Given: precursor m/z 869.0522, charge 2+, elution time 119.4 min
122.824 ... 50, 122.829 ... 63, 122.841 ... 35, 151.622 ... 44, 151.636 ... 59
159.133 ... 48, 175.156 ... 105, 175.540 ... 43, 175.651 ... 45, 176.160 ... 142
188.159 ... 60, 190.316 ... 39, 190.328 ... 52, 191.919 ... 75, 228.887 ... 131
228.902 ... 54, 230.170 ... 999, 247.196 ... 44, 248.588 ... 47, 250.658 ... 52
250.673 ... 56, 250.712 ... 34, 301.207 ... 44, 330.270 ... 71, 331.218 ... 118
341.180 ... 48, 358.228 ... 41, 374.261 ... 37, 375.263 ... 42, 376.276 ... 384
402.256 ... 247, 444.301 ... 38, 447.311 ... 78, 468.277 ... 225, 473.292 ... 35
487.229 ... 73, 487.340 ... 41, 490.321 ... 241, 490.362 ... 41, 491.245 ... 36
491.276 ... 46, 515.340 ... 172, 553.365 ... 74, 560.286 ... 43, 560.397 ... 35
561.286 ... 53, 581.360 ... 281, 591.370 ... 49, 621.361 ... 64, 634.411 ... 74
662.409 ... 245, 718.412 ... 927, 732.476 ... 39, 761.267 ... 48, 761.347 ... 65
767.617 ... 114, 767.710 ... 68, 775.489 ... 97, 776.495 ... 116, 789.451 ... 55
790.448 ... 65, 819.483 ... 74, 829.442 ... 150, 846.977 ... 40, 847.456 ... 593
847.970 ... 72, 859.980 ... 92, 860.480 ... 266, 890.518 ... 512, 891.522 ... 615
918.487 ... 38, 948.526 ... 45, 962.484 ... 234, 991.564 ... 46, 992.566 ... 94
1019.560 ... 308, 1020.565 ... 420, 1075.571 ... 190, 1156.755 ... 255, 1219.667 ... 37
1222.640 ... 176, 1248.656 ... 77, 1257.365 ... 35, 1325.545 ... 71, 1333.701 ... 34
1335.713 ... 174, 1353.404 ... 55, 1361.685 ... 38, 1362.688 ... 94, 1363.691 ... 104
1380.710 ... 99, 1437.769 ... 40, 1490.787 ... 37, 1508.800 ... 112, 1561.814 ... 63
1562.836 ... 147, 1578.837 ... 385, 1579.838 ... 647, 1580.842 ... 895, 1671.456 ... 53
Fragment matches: 376.276 -> y1+ +K[TMT6plex], 447.311 -> y2+ +A, 560.397 -> y3+ +L, 732.476 -> y5+ +TA, 1156.755 -> y9+, 331.218 -> b1+ +[TMT6plex]-T, 468.277 -> b2+ +H, 581.360 -> b3+ +I, 553.365 -> a3+, 230.170 -> tag ion
What it could be:
- [TMT6plex]-THIPIITTALAK[TMT6plex]	0.90
Calculated monoisotopic mass: 1736.0966 Da; Precursor mass error: -3.9 ppm; Backbone bonds with an ion: 7 of 11; Species: Lacticaseibacillus rhamnosus; Precursor neutral mass: 1736.090 Da; Residues whose order the peaks leave open: P4-T7, T8-A9

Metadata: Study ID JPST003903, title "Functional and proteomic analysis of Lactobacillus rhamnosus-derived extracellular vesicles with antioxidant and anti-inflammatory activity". In terms of species, the sample is from Lacticaseibacillus rhamnosus. Proteolytic enzyme: trypsin. Fragmentation = HCD.